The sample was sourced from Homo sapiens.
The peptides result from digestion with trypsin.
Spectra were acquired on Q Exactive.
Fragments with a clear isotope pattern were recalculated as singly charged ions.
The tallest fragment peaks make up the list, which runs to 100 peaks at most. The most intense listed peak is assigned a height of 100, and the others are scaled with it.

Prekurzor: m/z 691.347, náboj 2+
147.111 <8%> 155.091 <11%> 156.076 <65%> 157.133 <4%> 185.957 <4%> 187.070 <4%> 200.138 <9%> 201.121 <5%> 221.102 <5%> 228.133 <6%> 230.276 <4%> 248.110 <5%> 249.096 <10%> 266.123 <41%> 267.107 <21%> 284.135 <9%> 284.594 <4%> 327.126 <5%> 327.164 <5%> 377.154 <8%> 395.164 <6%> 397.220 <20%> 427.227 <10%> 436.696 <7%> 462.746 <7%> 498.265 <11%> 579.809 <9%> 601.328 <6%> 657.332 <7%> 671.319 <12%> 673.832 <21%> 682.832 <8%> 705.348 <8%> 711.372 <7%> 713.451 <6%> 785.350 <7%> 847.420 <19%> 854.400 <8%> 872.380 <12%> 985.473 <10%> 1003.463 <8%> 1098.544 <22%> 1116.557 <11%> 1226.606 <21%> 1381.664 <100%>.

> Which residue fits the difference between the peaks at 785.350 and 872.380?
Subtraction gives 87.030, which matches the residue mass of serine (S) (87.032).

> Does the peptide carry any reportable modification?
Modifications to report: none.

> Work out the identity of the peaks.
156.076 y1, 284.135 y2, 397.220 y3, 711.372 y6, 1116.557 y9, 266.123 b2, 395.164 b3, 671.319 b5, 785.350 b6, 872.380 b7, 436.696 b7++, 985.473 b8, 1098.544 b9, 1226.606 b10, 267.107 y2-NH3, 248.110 b2-H2O, 249.096 b2-NH3, 377.154 b3-H2O, 682.832 precursor-NH3++, 200.138 int. LN-CO, 201.121 int. SI, 228.133 int. LN

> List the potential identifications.
HQEYLNSILQH
Reliability: confident, 99%

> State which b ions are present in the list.
b2, b3, b5, b6, b7, b8, b9 and b10.

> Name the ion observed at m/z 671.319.
m/z 671.319 is identified as b5, representing the first 5 residues (HQEYL), charge 1+.

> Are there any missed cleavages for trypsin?
It has none.

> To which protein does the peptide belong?
SWI/SNF-related matrix-associated actin-dependent regulator of chromatin subfamily A member 2 (SMARCA2, P51531), residues 448 to 458 (other genes whose proteins hold it: 1).